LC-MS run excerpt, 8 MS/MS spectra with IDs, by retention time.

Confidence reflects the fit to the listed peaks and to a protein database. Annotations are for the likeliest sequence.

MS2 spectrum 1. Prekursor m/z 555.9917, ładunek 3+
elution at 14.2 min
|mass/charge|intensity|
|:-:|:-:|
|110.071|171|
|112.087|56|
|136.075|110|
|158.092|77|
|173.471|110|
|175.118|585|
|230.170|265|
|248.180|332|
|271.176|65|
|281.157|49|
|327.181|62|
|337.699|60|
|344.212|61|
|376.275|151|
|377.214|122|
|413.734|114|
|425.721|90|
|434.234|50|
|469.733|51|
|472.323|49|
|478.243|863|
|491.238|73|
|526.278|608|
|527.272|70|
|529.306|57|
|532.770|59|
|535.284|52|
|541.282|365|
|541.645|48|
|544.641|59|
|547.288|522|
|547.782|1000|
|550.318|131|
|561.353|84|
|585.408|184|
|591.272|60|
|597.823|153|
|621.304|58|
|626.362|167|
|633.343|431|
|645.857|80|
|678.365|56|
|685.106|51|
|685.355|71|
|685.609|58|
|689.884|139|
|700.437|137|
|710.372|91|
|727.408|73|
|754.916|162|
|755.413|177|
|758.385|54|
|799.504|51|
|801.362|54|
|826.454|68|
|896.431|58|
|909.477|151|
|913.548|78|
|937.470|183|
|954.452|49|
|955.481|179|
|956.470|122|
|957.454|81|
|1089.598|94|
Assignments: 175.118: y1, 472.323: y4, 585.408: y5, 700.437: y6, 799.504: y7, 913.548: y8, 377.214: b4^2+, 434.234: b5^2+, 541.282: b7^2+, 597.823: b8^2+, 633.343: b9^2+, 689.884: b10^2+, 158.092: y1-NH3, 271.176: y2-NH3, 425.721: b5-NH3^2+, 532.770: b7-NH3^2+, 550.318: p-NH3^3+, 110.071: H immonium, 112.087: R-NH3 immonium, 230.170: cleaved tag
Interpretation: [+229.1629]-TRHENVDLAIIR - 0.99
Mods: a TMT 6/10/11-plex tag on the N-terminus
Mass error: +0.5 ppm
Source protein: Isocitrate dehydrogenase [NAD] subunit 1, mitochondrial (CTHT_0055800, G0SC38)
Organism: Chaetomium thermophilum
Stretches of unproven order: T1-E4

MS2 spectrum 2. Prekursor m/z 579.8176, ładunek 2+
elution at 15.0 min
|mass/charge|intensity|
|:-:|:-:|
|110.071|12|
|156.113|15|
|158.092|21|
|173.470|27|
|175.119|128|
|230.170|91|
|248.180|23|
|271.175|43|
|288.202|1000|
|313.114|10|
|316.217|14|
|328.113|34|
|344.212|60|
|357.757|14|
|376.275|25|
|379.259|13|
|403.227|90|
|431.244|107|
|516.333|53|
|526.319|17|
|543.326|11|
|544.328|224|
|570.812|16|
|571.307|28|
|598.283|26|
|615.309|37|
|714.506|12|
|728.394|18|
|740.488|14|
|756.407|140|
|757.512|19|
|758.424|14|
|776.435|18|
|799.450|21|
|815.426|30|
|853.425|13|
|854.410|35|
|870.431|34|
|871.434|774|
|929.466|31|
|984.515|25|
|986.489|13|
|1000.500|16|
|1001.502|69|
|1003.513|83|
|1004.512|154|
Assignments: 175.119: y1, 288.202: y2, 403.227: y3, 615.309: y5, 728.394: y6, 815.426: y7, 344.212: b1, 431.244: b2, 544.328: b3, 756.407: b5, 871.434: b6, 984.515: b7, 158.092: y1-NH3, 271.175: y2-NH3, 598.283: y5-NH3, 526.319: b3-H2O, 853.425: b6-H2O, 854.410: b6-NH3, 316.217: a1, 516.333: a3, 570.812: p-H2O^2+, 571.307: p-NH3^2+, 328.113: internal PDD, 230.170: cleaved tag
Interpretation: [+229.1629]-NSLPDDIR - 0.99
Mods: a TMT 6/10/11-plex tag on the N-terminus
Mass error: -3.2 ppm
Source protein: Eukaryotic translation initiation factor 6 (TIF6, G0S683)
Organism: Chaetomium thermophilum
Stretches of unproven order: P4-D5

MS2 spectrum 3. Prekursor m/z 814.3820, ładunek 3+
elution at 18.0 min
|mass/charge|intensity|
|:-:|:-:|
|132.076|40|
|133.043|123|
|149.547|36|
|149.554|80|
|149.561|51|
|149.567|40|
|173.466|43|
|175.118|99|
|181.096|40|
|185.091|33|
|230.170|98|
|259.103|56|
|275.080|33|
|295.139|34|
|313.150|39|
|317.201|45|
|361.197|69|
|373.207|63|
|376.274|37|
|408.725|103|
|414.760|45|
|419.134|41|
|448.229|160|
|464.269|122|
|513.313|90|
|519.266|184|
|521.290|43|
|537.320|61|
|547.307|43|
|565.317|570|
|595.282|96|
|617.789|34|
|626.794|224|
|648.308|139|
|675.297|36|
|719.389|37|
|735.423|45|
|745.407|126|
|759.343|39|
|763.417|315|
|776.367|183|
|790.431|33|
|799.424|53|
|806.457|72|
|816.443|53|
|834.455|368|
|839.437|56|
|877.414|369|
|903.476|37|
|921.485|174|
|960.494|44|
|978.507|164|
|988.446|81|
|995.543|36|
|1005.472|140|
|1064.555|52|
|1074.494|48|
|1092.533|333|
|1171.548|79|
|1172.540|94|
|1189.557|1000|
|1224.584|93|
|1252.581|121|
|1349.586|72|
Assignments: 175.118: y1, 361.197: y2, 448.229: y3, 519.266: y4, 648.308: y5, 776.367: y6, 877.414: y7, 1005.472: y8, 1189.557: y10, 595.282: y10^2+, 1349.586: y11, 675.297: y11^2+, 317.201: b1, 464.269: b2, 565.317: b3, 763.417: b5, 834.455: b6, 921.485: b7, 978.507: b8, 1252.581: b10, 759.343: y6-NH3, 988.446: y8-NH3, 1074.494: y9-H2O, 1171.548: y10-H2O, 1172.540: y10-NH3, 547.307: b3-H2O, 745.407: b5-H2O, 816.443: b6-H2O, 903.476: b7-H2O, 960.494: b8-H2O, 537.320: a3, 735.423: a5, 806.457: a6, 1224.584: a10, 185.091: internal PS, 259.103: internal SGN, 275.080: internal NC[+57.0215], 295.139: internal PSQ-H2O, 313.150: internal PSQ, 419.134: internal SGNC[+57.0215], 133.043: C(cam) immonium, 230.170: cleaved tag
Interpretation: [+229.1629]-SFTPTASGNC[+57.0215]PSQTQEASWR - 0.99
Mods: a TMT 6/10/11-plex tag on the N-terminus and carbamidomethylation on C10
Mass error: -1.6 ppm
Source protein: Glucoamylase (CTHT_0002240, G0RZA2)
Organism: Chaetomium thermophilum
Stretches of unproven order: P4-T5, P11-S12

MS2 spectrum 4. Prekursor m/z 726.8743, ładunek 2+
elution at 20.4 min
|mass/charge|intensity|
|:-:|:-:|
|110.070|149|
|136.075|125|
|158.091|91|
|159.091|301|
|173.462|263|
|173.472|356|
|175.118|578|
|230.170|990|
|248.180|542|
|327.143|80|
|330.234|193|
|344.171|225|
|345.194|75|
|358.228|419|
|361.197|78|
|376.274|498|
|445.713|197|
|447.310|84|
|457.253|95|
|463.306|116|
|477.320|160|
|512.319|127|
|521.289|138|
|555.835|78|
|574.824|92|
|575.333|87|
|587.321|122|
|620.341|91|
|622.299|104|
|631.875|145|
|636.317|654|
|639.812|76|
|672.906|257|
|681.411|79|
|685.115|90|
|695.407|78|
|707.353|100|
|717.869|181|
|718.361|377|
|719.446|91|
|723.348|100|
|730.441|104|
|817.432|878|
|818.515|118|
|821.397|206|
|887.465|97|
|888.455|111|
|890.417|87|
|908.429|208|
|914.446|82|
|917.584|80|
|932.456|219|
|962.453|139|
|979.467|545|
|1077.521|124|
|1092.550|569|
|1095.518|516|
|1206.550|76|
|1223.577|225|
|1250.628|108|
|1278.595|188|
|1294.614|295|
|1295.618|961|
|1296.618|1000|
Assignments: 175.118: y1, 361.197: y2, 817.432: y7, 932.456: y8, 1095.518: y9, 358.228: b1, 521.289: b2, 636.317: b3, 707.353: b4, 821.397: b5, 908.429: b6, 979.467: b7, 1092.550: b8, 158.091: y1-NH3, 344.171: y2-NH3, 457.253: y3-NH3, 914.446: y8-H2O, 890.417: b6-H2O, 330.234: a1, 717.869: p-H2O^2+, 718.361: p-NH3^2+, 136.075: Y immonium, 159.091: W immonium, 230.170: cleaved tag
Interpretation: [+229.1629]-QYDANSALWR - 0.99
Mods: a TMT 6/10/11-plex tag on the N-terminus
Mass error: -1.4 ppm
Source protein: leucine--tRNA ligase (CTHT_0067600, G0SGU5)
Organism: Chaetomium thermophilum
Stretches of unproven order: none

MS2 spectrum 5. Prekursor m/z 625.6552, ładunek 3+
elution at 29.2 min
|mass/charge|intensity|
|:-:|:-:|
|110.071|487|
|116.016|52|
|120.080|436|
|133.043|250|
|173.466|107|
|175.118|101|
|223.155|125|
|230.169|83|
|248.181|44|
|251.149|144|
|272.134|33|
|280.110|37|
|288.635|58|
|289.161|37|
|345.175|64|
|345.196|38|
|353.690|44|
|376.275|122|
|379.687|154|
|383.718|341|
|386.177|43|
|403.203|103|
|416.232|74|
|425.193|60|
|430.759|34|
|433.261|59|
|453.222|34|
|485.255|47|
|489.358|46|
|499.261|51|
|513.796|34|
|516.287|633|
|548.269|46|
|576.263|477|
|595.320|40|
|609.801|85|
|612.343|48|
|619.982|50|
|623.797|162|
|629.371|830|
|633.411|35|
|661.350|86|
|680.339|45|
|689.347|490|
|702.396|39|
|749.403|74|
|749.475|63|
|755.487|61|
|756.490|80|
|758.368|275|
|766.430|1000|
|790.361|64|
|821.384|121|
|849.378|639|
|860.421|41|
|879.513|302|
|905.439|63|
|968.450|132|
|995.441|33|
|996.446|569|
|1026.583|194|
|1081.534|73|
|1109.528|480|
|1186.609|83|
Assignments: 175.118: y1, 289.161: y2, 403.203: y3, 516.287: y4, 629.371: y5, 766.430: y6, 383.718: y6^2+, 879.513: y7, 1026.583: y8, 513.796: y8^2+, 1186.609: y9, 345.196: b1, 416.232: b2, 576.263: b3, 689.347: b4, 849.378: b5, 996.446: b6, 1109.528: b7, 623.797: b8^2+, 680.339: b9^2+, 272.134: y2-NH3, 386.177: y3-NH3, 499.261: y4-NH3, 612.343: y5-NH3, 749.403: y6-NH3, 548.269: a3, 661.350: a4, 821.384: a5, 968.450: a6, 1081.534: a7, 619.982: p-NH3^3+, 223.155: internal LH-CO, 251.149: internal LH, 110.071: H immonium, 120.080: F immonium, 133.043: C(cam) immonium, 230.169: cleaved tag
Interpretation: [+229.1629]-DAC[+57.0215]LC[+57.0215]FLHILNNR - 0.99
Mods: a TMT 6/10/11-plex tag on the N-terminus, carbamidomethylation on C3 and carbamidomethylation on C5
Mass error: -3.0 ppm
Source protein: Endocytosis protein 3 (CTHT_0038390, G0S8K3)
Organism: Chaetomium thermophilum
Stretches of unproven order: none

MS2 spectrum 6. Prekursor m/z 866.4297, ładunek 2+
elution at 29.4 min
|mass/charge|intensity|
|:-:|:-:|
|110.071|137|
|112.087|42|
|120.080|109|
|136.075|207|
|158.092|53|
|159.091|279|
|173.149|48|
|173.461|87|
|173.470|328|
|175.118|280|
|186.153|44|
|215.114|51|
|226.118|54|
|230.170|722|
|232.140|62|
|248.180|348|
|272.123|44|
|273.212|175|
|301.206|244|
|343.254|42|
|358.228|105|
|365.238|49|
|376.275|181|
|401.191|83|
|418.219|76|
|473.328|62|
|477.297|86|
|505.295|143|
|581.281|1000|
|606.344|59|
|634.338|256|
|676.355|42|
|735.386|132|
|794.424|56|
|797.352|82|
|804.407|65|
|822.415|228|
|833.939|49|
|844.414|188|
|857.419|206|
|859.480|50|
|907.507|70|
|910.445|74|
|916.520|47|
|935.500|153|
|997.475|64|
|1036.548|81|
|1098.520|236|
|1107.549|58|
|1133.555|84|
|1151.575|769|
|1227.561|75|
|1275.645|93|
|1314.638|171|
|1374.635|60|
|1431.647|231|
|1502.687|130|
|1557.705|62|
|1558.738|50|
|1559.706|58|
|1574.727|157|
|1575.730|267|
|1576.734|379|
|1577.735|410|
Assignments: 175.118: y1, 232.140: y2, 418.219: y3, 581.281: y4, 797.352: y6, 910.445: y7, 997.475: y8, 1098.520: y9, 1227.561: y10, 1374.635: y11, 1431.647: y12, 301.206: b1, 358.228: b2, 505.295: b3, 634.338: b4, 735.386: b5, 822.415: b6, 935.500: b7, 1036.548: b8, 1151.575: b9, 1314.638: b10, 158.092: y1-NH3, 215.114: y2-NH3, 401.191: y3-NH3, 804.407: b6-H2O, 1133.555: b9-H2O, 273.212: a1, 477.297: a3, 606.344: a4, 794.424: a6, 907.507: a7, 857.419: p-H2O^2+, 112.087: R-NH3 immonium, 120.080: F immonium, 136.075: Y immonium, 159.091: W immonium, 230.170: cleaved tag
Interpretation: [+229.1629]-AGFETSITDYWGR - 0.99
Mods: a TMT 6/10/11-plex tag on the N-terminus
Mass error: -1.1 ppm
Source protein: Lysophospholipase (CTHT_0060680, G0SF37)
Organism: Chaetomium thermophilum
Stretches of unproven order: none

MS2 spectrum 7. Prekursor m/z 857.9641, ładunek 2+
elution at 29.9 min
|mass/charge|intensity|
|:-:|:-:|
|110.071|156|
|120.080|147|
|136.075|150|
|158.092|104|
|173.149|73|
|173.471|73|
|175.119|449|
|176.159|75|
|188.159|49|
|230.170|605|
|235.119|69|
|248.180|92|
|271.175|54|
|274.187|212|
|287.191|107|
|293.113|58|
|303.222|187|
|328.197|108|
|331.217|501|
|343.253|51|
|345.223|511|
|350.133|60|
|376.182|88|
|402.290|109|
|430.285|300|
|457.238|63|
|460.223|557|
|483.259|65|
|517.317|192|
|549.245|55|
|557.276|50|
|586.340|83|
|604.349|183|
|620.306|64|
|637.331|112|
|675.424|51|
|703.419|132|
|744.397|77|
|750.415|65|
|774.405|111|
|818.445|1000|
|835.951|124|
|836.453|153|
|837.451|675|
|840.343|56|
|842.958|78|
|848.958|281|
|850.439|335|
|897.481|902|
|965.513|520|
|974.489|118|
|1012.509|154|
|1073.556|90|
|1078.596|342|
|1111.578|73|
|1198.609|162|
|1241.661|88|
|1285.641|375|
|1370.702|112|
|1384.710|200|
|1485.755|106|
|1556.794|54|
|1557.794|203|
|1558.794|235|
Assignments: 175.119: y1, 345.223: y3, 637.331: y5, 750.415: y6, 897.481: y7, 1012.509: y8, 1111.578: y9, 1198.609: y10, 1285.641: y11, 1384.710: y12, 331.217: b1, 430.285: b2, 517.317: b3, 604.349: b4, 703.419: b5, 818.445: b6, 965.513: b7, 1078.596: b8, 1241.661: b9, 1370.702: b10, 158.092: y1-NH3, 271.175: y2-NH3, 328.197: y3-NH3, 457.238: y4-NH3, 620.306: y5-NH3, 586.340: b4-H2O, 303.222: a1, 402.290: a2, 675.424: a5, 848.958: p-H2O^2+, 293.113: internal YE, 350.133: internal YEG, 120.080: F immonium, 136.075: Y immonium, 230.170: cleaved tag
Interpretation: [+229.1629]-TVSSVDFIYEGLR - 0.99
Mods: a TMT 6/10/11-plex tag on the N-terminus
Mass error: -0.2 ppm
Source protein: Acetyl-CoA carboxylase-like protein (CTHT_0021690, G0S3L5)
Organism: Chaetomium thermophilum
Stretches of unproven order: G11-L12

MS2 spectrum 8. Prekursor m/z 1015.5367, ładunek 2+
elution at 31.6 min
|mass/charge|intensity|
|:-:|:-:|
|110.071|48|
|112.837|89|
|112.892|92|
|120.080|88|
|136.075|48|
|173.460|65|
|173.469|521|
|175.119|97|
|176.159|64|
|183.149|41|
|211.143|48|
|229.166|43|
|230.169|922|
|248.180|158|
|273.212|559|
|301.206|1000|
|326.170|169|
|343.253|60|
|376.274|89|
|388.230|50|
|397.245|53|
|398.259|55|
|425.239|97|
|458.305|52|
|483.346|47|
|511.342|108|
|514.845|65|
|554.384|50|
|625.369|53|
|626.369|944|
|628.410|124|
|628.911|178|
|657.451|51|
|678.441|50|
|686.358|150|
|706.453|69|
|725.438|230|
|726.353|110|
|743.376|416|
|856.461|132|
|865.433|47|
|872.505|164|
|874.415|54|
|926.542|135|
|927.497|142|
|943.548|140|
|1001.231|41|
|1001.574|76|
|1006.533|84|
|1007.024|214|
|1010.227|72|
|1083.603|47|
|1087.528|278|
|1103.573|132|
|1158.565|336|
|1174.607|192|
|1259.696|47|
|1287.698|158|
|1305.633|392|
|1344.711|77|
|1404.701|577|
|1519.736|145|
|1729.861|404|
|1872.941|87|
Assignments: 175.119: y1, 388.230: y4, 686.358: y7, 743.376: y8, 856.461: y9, 927.497: y10, 1087.528: y11, 1158.565: y12, 1305.633: y13, 1404.701: y14, 1519.736: y15, 1729.861: y17, 865.433: y17^2+, 301.206: b1, 398.259: b2, 511.342: b3, 626.369: b4, 725.438: b5, 872.505: b6, 943.548: b7, 1103.573: b8, 1174.607: b9, 1287.698: b10, 1344.711: b11, 726.353: y8-NH3, 273.212: a1, 483.346: a3, 1259.696: a10, 1006.533: p-H2O^2+, 1007.024: p-NH3^2+, 183.149: internal PL-CO, 211.143: internal PL, 326.170: internal PLD, 425.239: internal PLDV, 120.080: F immonium, 230.169: cleaved tag
Interpretation: [+229.1629]-APLDVFAC[+57.0215]AIGPNSGVGR - 0.99
Mods: a TMT 6/10/11-plex tag on the N-terminus and carbamidomethylation on C8
Mass error: -1.4 ppm
Source protein: Putative FAD binding protein (CTHT_0038400, G0S8K4)
Organism: Chaetomium thermophilum
Stretches of unproven order: P12-S14, G15-G17

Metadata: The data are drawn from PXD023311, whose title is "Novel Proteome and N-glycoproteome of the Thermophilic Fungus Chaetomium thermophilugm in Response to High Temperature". The sample under study is from Thermochaetoides thermophila. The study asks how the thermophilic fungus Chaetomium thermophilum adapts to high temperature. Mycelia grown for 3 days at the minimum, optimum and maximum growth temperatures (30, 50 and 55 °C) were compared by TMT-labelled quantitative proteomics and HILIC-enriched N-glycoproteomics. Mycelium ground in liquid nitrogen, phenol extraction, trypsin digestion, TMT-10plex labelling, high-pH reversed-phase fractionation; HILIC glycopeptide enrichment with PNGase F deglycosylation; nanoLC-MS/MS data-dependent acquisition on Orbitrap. The sample: strain: CGMCC 3.17990; material: mycelium; medium: CCM medium; time: 3 days growth; temperature: 30, 50 and 55 °C mixed in one TMT set; fraction: 6. Proteins were subjected to digestion with trypsin. The instrument was Q Exactive Plus, and the fragmentation method was HCD.